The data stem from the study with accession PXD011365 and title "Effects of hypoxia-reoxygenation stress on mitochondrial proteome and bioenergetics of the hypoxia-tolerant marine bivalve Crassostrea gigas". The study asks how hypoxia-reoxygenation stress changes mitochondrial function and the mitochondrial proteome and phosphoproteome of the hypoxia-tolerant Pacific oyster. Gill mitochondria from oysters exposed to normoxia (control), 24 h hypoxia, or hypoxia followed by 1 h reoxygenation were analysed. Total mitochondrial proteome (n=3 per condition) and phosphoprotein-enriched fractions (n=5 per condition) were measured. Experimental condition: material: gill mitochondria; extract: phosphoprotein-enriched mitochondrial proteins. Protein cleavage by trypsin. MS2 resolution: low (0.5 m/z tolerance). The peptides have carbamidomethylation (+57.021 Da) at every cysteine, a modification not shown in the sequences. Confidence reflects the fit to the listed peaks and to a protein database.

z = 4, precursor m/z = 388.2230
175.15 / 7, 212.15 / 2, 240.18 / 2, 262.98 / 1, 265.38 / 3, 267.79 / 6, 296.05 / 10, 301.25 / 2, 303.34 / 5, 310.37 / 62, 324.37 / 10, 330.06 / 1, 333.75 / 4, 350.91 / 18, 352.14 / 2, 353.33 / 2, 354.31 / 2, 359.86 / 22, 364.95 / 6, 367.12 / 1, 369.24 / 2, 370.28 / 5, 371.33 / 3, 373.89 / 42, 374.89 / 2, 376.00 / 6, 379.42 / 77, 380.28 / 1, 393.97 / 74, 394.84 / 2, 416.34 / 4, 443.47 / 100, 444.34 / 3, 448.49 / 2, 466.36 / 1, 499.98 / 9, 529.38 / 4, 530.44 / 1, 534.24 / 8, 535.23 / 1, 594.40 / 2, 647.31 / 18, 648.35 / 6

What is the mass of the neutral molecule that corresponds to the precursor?
Multiplying (m/z − 1.00728) by 4 gives a neutral mass of 1548.863 Da.

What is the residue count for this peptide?
The peptide has 13 residues.

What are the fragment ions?
y1 (175.15) | y2 (303.34) | y3 (416.34) | y4 (529.38) | y4 2+ (265.38) | y6 2+ (393.97) | y7 2+ (443.47) | y8 2+ (499.98) | b5-H2O (534.24) | b6-H2O (647.31) | b6-H2O 2+ (324.37) | b7-H2O 2+ (373.89) | y7 3+ or a3 (296.05) | y4 iso1 (530.44) | b5-H2O iso1 (535.23) | b6-H2O iso1 (648.35)

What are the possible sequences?
EGHIDIVQELLKR
How sure: high

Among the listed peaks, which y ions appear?
y1, y2, y3, y4, y6, y7 and y8.

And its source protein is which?
Ankyrin-2 (CGI_10019530, K1Q086), residues 82 to 94.

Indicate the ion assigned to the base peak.
What appears at m/z 443.47 is y7 2+, namely the last 7 residues (VQELLKR), charge 2+.